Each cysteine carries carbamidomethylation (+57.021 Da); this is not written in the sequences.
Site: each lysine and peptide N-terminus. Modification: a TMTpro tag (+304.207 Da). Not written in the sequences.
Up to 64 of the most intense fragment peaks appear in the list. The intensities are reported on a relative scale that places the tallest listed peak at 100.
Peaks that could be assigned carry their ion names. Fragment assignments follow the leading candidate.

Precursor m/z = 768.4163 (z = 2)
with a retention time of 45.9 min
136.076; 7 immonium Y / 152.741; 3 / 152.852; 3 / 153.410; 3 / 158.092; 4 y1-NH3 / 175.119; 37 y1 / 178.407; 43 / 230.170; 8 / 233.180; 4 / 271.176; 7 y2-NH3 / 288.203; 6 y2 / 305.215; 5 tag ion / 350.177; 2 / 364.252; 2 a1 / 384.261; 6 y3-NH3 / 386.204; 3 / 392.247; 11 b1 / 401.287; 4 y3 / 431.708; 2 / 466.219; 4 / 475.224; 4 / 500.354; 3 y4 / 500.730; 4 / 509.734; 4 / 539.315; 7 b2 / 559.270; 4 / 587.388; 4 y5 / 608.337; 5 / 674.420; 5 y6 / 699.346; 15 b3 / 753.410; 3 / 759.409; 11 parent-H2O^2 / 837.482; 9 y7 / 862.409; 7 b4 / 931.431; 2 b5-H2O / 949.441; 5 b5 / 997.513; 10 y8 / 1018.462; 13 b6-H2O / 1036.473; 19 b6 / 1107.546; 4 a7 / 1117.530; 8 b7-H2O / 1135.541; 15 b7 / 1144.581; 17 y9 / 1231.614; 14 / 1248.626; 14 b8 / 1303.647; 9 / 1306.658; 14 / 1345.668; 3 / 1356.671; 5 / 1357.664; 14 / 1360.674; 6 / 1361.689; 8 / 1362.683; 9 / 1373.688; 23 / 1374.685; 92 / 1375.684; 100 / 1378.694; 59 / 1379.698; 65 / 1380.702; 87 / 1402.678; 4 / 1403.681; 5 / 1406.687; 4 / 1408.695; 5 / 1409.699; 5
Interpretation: SFCYSSVLLR
Estimated probability: 0.99
Modifications: only the fixed ones | Chemical formula: C63[13C]7H111N15[15N]2O19S | Calculated monoisotopic mass: 1534.8138 Da | Mass error: +2.7 ppm | Share of listed intensity explained: 29% | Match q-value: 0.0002 | Protein: Zinc finger protein 672 (ZNF672, Q499Z4) | Organism: Homo sapiens | Observed mass: 1534.818 Da | Stretches of unproven order: none

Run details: The sample was taken from Homo sapiens. Proteolysis: trypsin. The mass spectrometer used was Orbitrap Fusion Lumos, with HCD as the fragmentation method.